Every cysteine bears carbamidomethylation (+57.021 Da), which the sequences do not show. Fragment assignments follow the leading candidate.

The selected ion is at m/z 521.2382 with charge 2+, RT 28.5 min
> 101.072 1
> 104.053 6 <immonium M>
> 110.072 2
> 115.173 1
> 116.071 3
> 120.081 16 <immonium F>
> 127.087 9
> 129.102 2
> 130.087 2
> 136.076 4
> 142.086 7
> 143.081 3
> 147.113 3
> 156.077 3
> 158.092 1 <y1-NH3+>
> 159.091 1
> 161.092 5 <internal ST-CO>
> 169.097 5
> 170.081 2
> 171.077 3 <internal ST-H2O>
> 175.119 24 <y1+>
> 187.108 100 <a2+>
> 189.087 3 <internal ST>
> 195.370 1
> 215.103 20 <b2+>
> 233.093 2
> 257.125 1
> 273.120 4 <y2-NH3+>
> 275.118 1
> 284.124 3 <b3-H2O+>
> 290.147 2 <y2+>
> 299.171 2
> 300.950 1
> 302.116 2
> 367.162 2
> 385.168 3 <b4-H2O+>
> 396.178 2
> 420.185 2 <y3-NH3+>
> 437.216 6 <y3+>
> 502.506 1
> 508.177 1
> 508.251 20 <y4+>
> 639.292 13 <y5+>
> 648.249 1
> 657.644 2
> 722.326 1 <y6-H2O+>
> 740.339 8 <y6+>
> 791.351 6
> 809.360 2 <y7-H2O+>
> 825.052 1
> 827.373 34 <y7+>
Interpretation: DVSTMAFDR
Confidence: 99%
Modifications: none
Precursor error: +2.1 ppm
Share of listed intensity explained: 78%
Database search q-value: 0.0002
Taxon: Salmo salar

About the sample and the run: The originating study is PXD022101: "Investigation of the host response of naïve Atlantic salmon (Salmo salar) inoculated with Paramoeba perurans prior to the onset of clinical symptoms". This sample is of Salmo salar origin. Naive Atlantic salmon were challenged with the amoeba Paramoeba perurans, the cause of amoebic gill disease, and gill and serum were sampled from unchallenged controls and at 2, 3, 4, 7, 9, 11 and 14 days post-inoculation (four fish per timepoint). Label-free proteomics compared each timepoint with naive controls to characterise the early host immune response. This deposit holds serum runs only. Conditions of this sample: material: blood serum. Digest: trypsin. Setup: Q Exactive, HCD.